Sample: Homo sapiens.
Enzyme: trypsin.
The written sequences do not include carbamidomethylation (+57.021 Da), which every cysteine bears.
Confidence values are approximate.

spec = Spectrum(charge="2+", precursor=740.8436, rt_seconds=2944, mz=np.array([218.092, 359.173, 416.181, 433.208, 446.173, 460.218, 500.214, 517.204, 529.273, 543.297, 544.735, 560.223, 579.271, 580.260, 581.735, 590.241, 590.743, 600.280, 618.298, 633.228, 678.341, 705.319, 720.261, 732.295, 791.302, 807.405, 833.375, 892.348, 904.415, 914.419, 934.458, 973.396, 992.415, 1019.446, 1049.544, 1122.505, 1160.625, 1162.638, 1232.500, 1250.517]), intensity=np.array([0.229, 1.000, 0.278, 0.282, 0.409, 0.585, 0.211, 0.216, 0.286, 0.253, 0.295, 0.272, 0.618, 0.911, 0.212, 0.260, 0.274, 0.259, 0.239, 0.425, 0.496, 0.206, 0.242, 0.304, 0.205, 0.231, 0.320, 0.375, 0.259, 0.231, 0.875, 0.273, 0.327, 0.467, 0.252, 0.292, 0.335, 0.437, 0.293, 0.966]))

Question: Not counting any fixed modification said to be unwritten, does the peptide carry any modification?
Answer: No reportable modification.

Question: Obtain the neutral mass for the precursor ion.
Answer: In daltons, 1479.673, from (m/z − 1.00728) × 2.

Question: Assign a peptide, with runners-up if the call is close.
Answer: NMITGTSQADCAVL
Chance of being right: 99%

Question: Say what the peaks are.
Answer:
218.092  a2
359.173  b3
460.218  b4
500.214  b5-NH3
600.280  b6-H2O
618.298  b6
705.319  b7
833.375  b8
904.415  b9
1019.446  b10
1122.505  y11
1232.500  b12-H2O
1250.517  b12

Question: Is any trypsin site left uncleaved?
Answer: Missed cleavages: none.

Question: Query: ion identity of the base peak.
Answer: m/z 359.173: b3, the first 3 residues (NMI), charge 1+.